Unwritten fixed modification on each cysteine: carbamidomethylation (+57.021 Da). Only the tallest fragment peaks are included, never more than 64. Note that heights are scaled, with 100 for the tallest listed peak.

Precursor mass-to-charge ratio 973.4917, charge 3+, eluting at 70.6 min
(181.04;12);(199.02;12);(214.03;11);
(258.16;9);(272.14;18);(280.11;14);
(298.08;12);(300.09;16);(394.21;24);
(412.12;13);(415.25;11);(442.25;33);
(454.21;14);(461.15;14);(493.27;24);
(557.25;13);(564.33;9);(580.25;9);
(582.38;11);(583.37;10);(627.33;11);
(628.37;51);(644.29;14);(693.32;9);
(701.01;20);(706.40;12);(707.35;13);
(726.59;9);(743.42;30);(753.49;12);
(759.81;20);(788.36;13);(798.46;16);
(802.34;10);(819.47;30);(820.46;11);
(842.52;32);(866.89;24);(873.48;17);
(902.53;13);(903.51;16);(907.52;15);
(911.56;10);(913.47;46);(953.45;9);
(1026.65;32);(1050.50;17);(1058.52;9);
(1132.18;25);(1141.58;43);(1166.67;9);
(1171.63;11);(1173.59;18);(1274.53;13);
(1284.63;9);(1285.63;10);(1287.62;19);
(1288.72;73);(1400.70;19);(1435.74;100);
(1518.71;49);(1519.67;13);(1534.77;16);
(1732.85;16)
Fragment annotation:
- a3+, 258.16
- b4+, 415.25
- y4+, 454.21
- b13++, 644.29
- y6-H2O+, 693.32
- b14++, 701.01
- b7+, 706.40
- y13++, 759.81
- y7+, 798.46
- b8+, 819.47
- b8+ 13C, 820.46
- y15++ or b17++, 873.48
- y8+, 911.56
- y19++, 1050.50
- y9+, 1058.52
- y21-H2O++, 1166.67
- y10+ or b12+, 1173.59
- y11+, 1274.53
- b13+, 1287.62
- b14+, 1400.70
- y13+, 1518.71
- y13+ 13C, 1519.67
Plausible peptides:
* DGIEPGHIPGTVNIPFTDFLSQEGLEK(+8) | 0.99
Elemental formula: C125[13C]6H200N30[15N]2O43
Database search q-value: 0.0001
From protein: 3-mercaptopyruvate sulfurtransferase (MPST, P25325)
Taxon: Homo sapiens
Stretches of unproven order: D1-E4, P5-H7, P9-N13, P15-F16, T17-D18, S21-E23, G24-K27

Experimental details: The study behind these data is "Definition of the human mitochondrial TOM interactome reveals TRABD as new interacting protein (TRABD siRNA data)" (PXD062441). Species of origin: Homo sapiens. Sample conditions: strain: HEK293 Flp-In T-REx; material: whole cell lysate; medium: SILAC DMEM high glucose with 10% dialyzed FBS; time: 72 h after siRNA transfection; silac mix: TRABD siRNA versus non-targeting siRNA. Enzyme used for proteolysis: trypsin. Fragmentation: HCD; instrument: Orbitrap Ascend. Fragment m/z values are accurate only to about 0.5.